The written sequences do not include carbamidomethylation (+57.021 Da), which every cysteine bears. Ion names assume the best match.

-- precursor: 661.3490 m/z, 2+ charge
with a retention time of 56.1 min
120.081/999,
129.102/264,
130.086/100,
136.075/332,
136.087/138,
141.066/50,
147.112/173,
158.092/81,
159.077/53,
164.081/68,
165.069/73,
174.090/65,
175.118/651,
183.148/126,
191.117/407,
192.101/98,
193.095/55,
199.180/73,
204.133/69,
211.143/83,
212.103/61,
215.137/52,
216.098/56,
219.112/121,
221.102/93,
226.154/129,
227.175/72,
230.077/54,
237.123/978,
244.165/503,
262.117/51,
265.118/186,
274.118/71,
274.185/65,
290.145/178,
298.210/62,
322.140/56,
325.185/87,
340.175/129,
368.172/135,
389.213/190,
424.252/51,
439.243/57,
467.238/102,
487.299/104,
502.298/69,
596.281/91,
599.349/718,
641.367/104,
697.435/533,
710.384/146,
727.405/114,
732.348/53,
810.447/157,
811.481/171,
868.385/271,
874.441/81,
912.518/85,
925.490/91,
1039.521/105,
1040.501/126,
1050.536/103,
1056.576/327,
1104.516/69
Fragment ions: imm. F (120.081), y1-H2O (129.102), y1-NH3 (130.086), a1 (136.087), y1 (147.112), b1 (164.081), int GGP (212.103), int GTG (216.098), b2 (221.102), y2-H2O (226.154), y2 (244.165), int GGPL (325.185), a3 (340.175), b3 (368.172), a4 (439.243), b4 (467.238), b5 (596.281), b9 (868.385)
Putative peptide: [Delta:H(2)C(2)]-HGFVEGTGGPLPK (0.85)
Calculated mass: 1320.6826 Da; Intensity explained: 31%; Protein: Exported amino acid deaminase (PMI2149, B4F1F9); Residues: 41-53; Species: Proteus mirabilis; Neutral mass: 1320.683 Da; Order taken from the database: G6-G9, P10-L11
Further peaks fit a co-eluting peptide: TYGSTNPINVVR [z=2] - y1 (175.118), b2 (265.118), y2 (274.185), b3 (322.140), y4 (487.299), y6 (697.435), y7 (811.481), y8 (912.518), y10 (1056.576)

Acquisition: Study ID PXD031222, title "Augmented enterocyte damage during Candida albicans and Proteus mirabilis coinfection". Species listed for the study: Candida albicans and Proteus mirabilis HI4320. Sample conditions: strain: HI4320; medium: KBM cell culture medium; treatment: none (unconditioned medium); time: 5 h. Protein cleavage by trypsin. What were the spectra measured on? Q Exactive HF.